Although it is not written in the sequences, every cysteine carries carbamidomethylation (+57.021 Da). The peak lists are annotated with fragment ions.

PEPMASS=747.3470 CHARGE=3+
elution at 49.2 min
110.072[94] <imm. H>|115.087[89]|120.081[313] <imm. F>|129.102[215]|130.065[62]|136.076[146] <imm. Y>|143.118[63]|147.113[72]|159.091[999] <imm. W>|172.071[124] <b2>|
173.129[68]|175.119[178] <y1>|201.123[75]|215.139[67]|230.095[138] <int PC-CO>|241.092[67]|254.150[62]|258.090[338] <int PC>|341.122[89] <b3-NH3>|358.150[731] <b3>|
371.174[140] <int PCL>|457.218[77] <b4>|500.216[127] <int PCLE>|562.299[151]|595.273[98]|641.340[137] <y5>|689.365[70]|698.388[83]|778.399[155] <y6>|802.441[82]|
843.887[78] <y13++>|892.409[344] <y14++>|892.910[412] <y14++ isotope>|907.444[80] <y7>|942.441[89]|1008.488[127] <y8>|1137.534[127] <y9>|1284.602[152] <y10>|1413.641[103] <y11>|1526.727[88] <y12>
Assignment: NGWVPCLEFETEHGFVYR (0.99)
PTMs: only the fixed ones
Chemical formula: C103H142N26O29S
Monoisotopic mass: 2239.0157 Da
Precursor error: +1.6 ppm
Explained intensity: 79%
Bond coverage: 13 of 17
Residues the ladder does not order: N1-G2, G14-Y17

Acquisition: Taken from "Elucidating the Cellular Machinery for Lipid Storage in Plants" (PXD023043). The specimen is from Nicotiana benthamiana. Sample details: material: leaf GFP affinity capture eluate; extract: GFP-Trap pull-down, in-gel trypsin digest. The proteins had been digested by trypsin. Data were collected on Q Exactive.